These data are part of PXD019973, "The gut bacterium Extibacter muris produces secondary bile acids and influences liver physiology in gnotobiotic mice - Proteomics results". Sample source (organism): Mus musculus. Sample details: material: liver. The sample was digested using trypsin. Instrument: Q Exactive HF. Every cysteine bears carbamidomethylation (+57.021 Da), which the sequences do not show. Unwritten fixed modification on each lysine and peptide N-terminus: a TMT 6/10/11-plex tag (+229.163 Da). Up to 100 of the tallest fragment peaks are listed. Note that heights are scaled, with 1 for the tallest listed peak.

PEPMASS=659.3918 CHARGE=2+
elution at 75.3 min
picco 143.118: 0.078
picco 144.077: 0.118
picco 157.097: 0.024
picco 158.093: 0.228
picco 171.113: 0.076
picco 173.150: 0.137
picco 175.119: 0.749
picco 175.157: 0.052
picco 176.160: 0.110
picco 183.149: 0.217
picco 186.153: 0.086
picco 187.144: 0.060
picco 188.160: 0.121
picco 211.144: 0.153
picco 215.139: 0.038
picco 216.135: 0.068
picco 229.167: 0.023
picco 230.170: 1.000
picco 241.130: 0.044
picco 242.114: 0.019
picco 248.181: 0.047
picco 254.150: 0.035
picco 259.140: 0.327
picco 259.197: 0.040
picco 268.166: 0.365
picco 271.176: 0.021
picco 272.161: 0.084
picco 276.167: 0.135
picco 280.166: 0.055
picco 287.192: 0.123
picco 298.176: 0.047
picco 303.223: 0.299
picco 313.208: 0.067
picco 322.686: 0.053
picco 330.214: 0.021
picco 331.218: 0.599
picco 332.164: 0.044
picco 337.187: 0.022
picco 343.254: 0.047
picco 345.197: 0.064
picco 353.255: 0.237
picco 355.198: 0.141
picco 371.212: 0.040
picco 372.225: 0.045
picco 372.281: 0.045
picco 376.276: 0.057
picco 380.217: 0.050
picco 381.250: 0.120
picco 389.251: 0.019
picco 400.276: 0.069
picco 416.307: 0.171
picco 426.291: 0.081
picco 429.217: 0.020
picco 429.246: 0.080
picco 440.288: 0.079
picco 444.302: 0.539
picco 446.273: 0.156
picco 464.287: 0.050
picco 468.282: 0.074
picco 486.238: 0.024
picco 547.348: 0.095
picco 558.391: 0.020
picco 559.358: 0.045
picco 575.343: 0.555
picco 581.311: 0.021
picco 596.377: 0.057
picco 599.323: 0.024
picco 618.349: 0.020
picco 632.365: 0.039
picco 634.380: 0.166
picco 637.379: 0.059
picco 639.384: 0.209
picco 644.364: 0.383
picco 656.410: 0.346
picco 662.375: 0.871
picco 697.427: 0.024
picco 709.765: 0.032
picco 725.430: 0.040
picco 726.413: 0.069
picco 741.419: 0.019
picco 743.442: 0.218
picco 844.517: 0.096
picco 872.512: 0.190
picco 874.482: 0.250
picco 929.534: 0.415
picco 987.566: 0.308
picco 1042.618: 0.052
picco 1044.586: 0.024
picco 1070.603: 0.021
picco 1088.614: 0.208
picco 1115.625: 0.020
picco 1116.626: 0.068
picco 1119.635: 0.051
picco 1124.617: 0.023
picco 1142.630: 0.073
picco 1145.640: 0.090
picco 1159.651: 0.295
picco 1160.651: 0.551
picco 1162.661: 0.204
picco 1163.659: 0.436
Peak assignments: y(1) +R (175.119), y(2) +T (276.167), y(3) +I (389.251), y(4) +G (446.273), y(5) +L (559.358), y(6) +P (656.410), y(7) +S (743.442), y(7)^2 (372.225), y(8) +M (874.482), y(9) +L (987.566), b(1) +T (331.218), b(2) +L (444.302), b(3) +M (575.343), b(4) +S (662.375), b(6) +PL (872.512), b(7) +G (929.534), b(8) +I (1042.618), y(1)-NH3 (158.093), y(2)-NH3 (259.140), y(4)-NH3 (429.246), y(5)-H2O^2 (271.176), y(6)-NH3 (639.384), y(7)-H2O (725.430), y(7)-NH3 (726.413), b(2)-H2O (426.291), b(4)-H2O (644.364), b(5)-H2O (741.419), a(1) (303.223), a(2) (416.307), a(3) (547.348), a(4) (634.380), a(6) (844.517), internal LG-CO (143.118), internal LG (171.113), internal PL-CO (183.149), internal IT-CO (187.144), internal PL (211.144), internal IT (215.139), internal GIT-H2O (254.150), internal PLG (268.166), internal GIT (272.161), internal SPL-H2O (280.166), internal SPL (298.176), internal LMS (332.164), internal SPLG (355.198), internal PLGI (381.250), internal LMSP (429.217), cleaved tag (230.170)
Possible sequences:
1. TLMSPLGITR	0.99
PTMs: only the fixed ones; Theoretical neutral mass: 1316.7689 Da; Matched intensity: 70%; Bond coverage: 9 of 9; Neutral mass: 1316.769 Da; Order not shown by the fragments: none